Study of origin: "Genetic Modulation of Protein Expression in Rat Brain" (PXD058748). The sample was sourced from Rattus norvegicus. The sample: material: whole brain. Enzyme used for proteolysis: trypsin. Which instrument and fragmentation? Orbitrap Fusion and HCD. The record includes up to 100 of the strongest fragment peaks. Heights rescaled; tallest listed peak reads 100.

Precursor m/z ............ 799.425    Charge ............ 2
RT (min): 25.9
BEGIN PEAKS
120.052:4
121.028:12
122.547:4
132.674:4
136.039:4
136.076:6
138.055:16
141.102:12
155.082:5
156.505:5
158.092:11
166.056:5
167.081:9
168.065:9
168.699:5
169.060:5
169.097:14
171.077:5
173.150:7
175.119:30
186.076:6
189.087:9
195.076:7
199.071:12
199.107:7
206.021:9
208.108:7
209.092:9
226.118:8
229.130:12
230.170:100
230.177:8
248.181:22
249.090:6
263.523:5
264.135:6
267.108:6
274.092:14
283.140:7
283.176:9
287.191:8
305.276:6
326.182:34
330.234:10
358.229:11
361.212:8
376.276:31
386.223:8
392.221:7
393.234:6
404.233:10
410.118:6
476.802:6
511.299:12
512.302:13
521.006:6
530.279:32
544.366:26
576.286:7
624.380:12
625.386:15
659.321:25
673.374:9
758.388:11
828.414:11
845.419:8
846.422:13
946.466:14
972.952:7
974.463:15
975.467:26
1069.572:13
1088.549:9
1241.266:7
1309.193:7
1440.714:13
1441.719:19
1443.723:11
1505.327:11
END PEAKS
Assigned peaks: tag ion at 230.170 | y3-NH3 at 326.182 | b4 at 530.279 | y1 at 175.119 | b5 at 659.321 | b8 at 974.463 | a8 at 946.466 | y6 at 624.380 | y5 at 511.299 | y2-NH3 at 229.130 | b6 at 758.388 | y1-NH3 at 158.092 | b2 at 358.229 | a2 at 330.234 | b7 at 845.419 | b1 at 287.191
Proposed peptides:
#1 (tmt)-GAGDEVSELPAPAR (prob. 99%)
Modified residues: a TMT 6/10/11-plex tag on the N-terminus | Molecular formula: C65[13C]4H113N18[15N]O24 | Cleavages seen: 9 of 13 | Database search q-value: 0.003 | Taxon: Rattus norvegicus